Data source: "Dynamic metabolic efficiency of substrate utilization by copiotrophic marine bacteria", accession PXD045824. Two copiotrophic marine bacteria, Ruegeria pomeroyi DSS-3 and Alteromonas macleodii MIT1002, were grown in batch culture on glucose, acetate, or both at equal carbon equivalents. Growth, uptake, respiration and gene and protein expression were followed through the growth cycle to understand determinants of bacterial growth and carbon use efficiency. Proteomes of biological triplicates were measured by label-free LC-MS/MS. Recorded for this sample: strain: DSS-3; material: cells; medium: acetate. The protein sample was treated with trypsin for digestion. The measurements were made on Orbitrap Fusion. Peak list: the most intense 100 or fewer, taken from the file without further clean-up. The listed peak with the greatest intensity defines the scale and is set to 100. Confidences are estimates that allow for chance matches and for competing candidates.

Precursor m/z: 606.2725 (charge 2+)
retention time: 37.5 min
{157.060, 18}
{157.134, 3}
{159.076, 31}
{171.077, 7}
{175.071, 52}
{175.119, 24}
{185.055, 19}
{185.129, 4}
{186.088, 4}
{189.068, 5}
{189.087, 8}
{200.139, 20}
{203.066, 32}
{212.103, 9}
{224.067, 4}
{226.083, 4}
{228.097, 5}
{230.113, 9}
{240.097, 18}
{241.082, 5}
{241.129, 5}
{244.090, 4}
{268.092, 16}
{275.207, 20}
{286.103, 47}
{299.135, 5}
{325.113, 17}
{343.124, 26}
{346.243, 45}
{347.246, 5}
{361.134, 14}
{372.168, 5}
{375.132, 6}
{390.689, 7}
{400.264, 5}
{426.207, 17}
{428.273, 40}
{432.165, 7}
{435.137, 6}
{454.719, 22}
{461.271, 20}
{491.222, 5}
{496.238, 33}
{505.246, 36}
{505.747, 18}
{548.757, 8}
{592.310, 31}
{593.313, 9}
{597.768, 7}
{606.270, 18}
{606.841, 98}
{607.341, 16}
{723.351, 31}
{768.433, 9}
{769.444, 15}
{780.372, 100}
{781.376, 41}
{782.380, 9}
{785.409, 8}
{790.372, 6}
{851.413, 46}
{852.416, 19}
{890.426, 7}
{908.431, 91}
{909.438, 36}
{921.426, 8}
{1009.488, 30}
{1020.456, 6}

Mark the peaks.
275.207 y2; 346.243 y3; 461.271 y4; 592.310 y5; 723.351 y6; 780.372 y7; 390.689 y7++; 851.413 y8; 426.207 y8++; 908.431 y9; 454.719 y9++; 505.246 y10++; 548.757 y11++; 203.066 b2; 361.134 b4; 890.426 y9-H2O; 496.238 y10-H2O++; 185.055 b2-H2O; 286.103 b3-H2O; 343.124 b4-H2O; 175.071 a2; 606.270 parent++; 159.076 int(TG); 171.077 int(ST-H2O); 186.088 int(GAG); 189.068 int(GM); 189.087 int(ST); 200.139 int(AK); 212.103 int(TGA-H2O); 230.113 int(TGA); 435.137 int(GMMD); 347.246 y3 isotope; 505.747 y10++ isotope; 593.313 y5 isotope; 781.376 y7 isotope; 782.380 y7 2nd isotope; 852.416 y8 isotope; 909.438 y9 isotope

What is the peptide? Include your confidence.
1. DSTGAGMMDAKK	high, 99%

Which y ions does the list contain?
y2, y3, y4, y5, y6, y7, y8, y9, y10 and y11.

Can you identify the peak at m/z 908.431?
The annotation at m/z 908.431 is y9, which stands for the last 9 residues (GAGMMDAKK), charge 1+.